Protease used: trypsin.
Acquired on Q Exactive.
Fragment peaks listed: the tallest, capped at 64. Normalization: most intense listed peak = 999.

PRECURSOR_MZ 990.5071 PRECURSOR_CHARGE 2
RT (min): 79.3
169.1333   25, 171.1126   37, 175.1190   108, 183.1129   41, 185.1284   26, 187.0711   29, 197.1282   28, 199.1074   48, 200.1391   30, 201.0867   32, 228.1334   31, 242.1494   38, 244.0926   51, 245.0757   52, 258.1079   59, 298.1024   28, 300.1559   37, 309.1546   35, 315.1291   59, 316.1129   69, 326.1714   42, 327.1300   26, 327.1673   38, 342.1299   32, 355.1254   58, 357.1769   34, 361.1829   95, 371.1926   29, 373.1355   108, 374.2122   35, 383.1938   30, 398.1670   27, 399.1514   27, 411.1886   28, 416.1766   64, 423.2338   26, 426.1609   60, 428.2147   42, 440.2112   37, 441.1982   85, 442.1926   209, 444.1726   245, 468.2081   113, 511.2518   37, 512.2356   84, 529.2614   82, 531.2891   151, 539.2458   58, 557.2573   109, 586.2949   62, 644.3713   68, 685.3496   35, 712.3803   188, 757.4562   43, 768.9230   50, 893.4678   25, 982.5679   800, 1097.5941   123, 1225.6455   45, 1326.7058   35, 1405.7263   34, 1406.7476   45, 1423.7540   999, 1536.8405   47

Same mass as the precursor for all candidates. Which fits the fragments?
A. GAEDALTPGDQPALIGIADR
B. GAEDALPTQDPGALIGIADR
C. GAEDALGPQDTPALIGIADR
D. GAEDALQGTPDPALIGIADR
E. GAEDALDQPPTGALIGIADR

B; GAEDALPTQDPGALIGIADR. The b and y ions that match come to 14 for A, 17 for B, 13 for C, 13 for D and 13 for E.

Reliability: 0.99
Peak assignments: 171.11 IG internal; 175.12 y1; 185.13 AL internal; 187.07 DA internal; 199.11 PT internal; 201.09 AE internal; 242.15 GAL internal; 244.09 QD internal; 245.08 ED internal; 258.11 b3; 298.10 AED-H2O internal; 300.16 DAL internal; 309.15 PTQ-H2O internal; 316.11 AED internal; 327.17 PTQ internal; 355.13 b4-H2O; 357.18 GIAD internal; 361.18 y3; 373.14 b4; 398.17 QDPG internal; 416.18 a5; 426.16 b5-H2O; 442.19 PTQD internal; 444.17 b5; 529.26 a6; 531.29 y5; 539.25 b6-H2O; 557.26 b6; 644.37 y6; 712.38 y14++; 757.46 y7; 768.92 y15++; 982.57 y10; 1097.59 y11; 1225.65 y12; 1326.71 y13; 1423.75 y14; 1536.84 y15